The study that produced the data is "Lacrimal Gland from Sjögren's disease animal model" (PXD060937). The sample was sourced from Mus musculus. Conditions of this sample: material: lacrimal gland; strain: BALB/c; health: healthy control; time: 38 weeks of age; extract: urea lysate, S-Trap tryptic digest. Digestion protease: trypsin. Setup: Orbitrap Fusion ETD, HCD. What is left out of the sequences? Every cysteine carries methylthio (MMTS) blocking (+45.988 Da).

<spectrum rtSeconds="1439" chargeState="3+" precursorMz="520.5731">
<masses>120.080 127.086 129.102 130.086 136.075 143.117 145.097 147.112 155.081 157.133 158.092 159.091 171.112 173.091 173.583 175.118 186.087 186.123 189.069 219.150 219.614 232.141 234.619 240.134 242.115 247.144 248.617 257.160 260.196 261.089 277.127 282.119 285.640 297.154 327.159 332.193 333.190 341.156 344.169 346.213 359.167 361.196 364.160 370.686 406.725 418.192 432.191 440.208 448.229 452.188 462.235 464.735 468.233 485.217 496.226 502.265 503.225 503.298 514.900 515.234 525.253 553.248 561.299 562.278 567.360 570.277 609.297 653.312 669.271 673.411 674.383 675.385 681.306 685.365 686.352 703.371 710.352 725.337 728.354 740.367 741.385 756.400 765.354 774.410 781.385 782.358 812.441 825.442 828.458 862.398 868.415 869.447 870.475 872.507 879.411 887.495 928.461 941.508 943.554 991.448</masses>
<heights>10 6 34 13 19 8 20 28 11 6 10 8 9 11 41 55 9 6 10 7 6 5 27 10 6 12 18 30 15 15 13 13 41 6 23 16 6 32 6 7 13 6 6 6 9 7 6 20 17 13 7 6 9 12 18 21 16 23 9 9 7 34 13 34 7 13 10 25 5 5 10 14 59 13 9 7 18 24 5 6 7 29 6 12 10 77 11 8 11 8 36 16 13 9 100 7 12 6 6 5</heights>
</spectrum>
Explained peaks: {"imm. Y": 136.08, "y1-17": 158.09, "imm. W": 159.09, "y1": 175.12, "b4^2": 248.62, "b5^2": 277.13, "b6^2": 341.16, "y2-17": 344.17, "b3": 359.17, "y2": 361.20, "b8^2": 418.19, "PGYN internal": 432.19, "y7^2": 440.21, "y3": 448.23, "a4": 468.23, "b4": 496.23, "p-17^3": 514.90, "p-17^3 M+1": 515.23, "a5": 525.25, "b5": 553.25, "y4": 562.28, "a6": 653.31, "b6": 681.31, "y5": 725.34, "y6": 782.36, "y7": 879.41}
Possible peptides:
#1 SRDHGQPGYNSWR, probability 99%
Modifications: none; Formula: C66H94N24O21; Error: -3.2 ppm; Intensity explained: 41%; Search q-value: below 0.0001; Protein's organism: Mus musculus; Precursor neutral mass: 1558.697 Da